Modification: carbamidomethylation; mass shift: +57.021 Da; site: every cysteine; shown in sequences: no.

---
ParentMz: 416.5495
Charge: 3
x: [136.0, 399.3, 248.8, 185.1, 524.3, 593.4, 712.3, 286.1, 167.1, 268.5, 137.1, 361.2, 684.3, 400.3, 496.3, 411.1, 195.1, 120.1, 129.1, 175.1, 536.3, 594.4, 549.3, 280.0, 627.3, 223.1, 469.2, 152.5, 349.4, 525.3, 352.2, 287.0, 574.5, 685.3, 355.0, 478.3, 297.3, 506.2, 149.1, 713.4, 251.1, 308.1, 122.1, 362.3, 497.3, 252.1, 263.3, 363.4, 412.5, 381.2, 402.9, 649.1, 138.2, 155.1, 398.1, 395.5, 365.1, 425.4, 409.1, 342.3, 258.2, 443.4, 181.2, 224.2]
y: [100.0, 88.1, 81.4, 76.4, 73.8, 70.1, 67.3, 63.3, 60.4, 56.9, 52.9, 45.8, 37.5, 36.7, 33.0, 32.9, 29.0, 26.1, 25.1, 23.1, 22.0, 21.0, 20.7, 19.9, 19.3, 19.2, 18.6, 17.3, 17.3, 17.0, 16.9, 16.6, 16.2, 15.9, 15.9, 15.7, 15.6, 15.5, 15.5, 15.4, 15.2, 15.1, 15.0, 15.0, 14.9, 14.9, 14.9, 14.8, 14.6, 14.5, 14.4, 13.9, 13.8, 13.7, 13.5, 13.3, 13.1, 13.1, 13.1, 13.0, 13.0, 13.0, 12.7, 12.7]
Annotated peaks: 185.1 = y_1, 286.1 = y_2, 399.3 = y_3, 536.3 = y_4, 593.4 = y_5, 297.3 = y_5^2, 361.2 = b_3, 181.2 = b_3^2, 524.3 = b_4, 712.3 = b_6, 425.4 = b_7^2, 167.1 = y_1-H2O, 136.0 = immonium Y, 362.3 = b_3 M+1, 525.3 = b_4 M+1, 594.4 = y_5 M+1, 713.4 = b_6 M+1
Sequence: R[Label:13C(6)15N(4)]HGYMGHLTR[Label:13C(6)15N(4)]
Chance of being right: 99%
Mods: a heavy SILAC label on R1 and a heavy SILAC label on R10
Formula: C40[13C]12H82N12[15N]8O13S
Precursor error: +0.8 ppm
Intensity explained: 44%
Backbone bonds with an ion: 7 of 9
Protein match: Serine/threonine-protein phosphatase 6 regulatory subunit 3 (PPP6R3, Q5H9R7)
Observed mass: 1246.627 Da
Residues whose order the peaks leave open: R1-G3

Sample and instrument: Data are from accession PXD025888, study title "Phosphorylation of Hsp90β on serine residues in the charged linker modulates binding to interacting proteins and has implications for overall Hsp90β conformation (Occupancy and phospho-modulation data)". The sample material stems from Homo sapiens. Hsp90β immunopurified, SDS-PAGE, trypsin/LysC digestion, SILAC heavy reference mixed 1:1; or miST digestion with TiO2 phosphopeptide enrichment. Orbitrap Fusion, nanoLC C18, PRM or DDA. Which instrument? Orbitrap Fusion. Fragment masses are of low resolution, good to about 0.5 m/z.